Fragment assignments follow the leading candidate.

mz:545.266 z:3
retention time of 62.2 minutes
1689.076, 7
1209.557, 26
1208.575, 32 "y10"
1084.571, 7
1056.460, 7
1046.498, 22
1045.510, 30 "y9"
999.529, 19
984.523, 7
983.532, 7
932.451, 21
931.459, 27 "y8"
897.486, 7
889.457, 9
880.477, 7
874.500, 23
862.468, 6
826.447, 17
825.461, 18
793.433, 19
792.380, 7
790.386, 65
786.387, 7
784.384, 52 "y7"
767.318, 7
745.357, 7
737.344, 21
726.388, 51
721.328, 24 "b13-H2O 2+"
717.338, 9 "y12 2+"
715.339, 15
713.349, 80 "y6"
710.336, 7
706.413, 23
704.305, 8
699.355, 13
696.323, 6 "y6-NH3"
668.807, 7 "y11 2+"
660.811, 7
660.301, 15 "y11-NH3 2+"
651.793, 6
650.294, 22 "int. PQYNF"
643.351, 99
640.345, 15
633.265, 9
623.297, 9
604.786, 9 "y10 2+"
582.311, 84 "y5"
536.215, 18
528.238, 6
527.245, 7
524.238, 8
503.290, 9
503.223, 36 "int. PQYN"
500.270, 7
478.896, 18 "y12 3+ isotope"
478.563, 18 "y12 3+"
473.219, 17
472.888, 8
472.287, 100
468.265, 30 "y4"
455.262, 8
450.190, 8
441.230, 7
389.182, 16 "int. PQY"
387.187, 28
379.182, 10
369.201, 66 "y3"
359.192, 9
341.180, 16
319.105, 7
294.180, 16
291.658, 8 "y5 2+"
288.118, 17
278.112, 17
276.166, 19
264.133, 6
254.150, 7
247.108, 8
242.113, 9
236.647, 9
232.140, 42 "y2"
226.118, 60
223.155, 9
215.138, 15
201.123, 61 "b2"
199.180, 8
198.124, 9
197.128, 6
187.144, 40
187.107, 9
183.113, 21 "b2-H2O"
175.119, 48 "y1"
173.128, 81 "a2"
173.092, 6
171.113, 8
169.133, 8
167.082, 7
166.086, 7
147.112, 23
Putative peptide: LSPQYNFAMNVHGR
ID confidence: 99%
Modifications: none
Chemical formula: C72H108N22O20S
Calculated mass: 1632.7831 Da
Cleavages seen: 12 of 13
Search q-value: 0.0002
Protein match: Nuclear pore membrane glycoprotein 210 (Nup210, P11654)
Location: 1233-1246
Organism: Rattus norvegicus
Neutral mass: 1632.776 Da
Residues whose order the peaks leave open: L1-S2

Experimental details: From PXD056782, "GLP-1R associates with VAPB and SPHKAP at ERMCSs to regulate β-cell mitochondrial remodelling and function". The sample is from Rattus norvegicus. The study asks how the activated GLP-1 receptor in pancreatic beta cells links to mitochondrial remodelling. Anti-FLAG co-immunoprecipitates from rat INS-1 832/3 cells stably expressing SNAP/FLAG-tagged human GLP-1R were analysed by label-free LC-MS/MS to define receptor interactors under vehicle versus brief agonist stimulation. Recorded for this sample: material: beta cell line (insulinoma cells); extract: anti-FLAG co-immunoprecipitate, on-bead tryptic digest. The digestion used trypsin. Fragmentation by HCD; spectra measured on Q Exactive.